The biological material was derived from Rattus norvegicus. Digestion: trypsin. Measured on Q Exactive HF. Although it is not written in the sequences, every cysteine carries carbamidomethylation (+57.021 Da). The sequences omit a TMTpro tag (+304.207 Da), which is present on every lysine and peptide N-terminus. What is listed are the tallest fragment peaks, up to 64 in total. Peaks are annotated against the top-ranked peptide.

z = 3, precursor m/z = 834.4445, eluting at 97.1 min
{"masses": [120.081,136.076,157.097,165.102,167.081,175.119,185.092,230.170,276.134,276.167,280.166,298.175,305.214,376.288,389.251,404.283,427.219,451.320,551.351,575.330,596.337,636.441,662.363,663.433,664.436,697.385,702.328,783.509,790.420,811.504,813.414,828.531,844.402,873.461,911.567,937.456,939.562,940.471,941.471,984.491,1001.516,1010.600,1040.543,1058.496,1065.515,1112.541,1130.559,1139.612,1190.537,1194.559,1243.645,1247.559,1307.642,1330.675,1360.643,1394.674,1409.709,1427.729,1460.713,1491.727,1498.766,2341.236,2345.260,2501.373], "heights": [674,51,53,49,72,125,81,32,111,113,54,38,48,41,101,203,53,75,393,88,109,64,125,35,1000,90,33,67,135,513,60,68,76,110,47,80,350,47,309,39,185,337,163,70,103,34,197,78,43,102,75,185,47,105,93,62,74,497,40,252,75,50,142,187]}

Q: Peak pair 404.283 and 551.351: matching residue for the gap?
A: It works out to 147.068, which fits phenylalanine (F) (residue mass 147.068).

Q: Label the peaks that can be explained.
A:
175.119 → y1 +R
276.167 → y2 +T
389.251 → y3 +I
575.330 → y4 +W
662.363 → y5 +S
790.420 → y6 +Q
937.456 → y7 +M(ox)
1065.515 → y8 +Q
1194.559 → y9 +E
1307.642 → y10 +L
1394.674 → y11 +S
1491.727 → y12 +P
404.283 → b1 +V
551.351 → b2 +F
664.436 → b3 +L
811.504 → b4 +F
939.562 → b5 +Q
1010.600 → b6 +A
873.461 → y7-CH4SO
1001.516 → y8-CH4SO
1130.559 → y9-CH4SO
1243.645 → y10-CH4SO
1330.675 → y11-CH4SO
1427.729 → y12-CH4SO
1498.766 → y13-CH4SO
376.288 → a1
636.441 → a3
783.509 → a4
911.567 → a5
157.097 → int. PS-CO
167.081 → int. PS-H2O
185.092 → int. PS
276.134 → int. FQ
280.166 → int. PSL-H2O
298.175 → int. PSL
427.219 → int. PSLE
120.081 → imm. F
305.214 → whole tag

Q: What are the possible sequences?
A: VFLFQAPSLEQM(ox)QSWITR, 99%

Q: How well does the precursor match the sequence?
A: Since the calculated m/z is 834.4442, the error works out to +0.3 ppm.

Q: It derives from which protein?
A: PH and SEC7 domain-containing protein 1 (Psd, Q9ESQ7), residues 471 to 488; number of other genes with the same peptide: 1.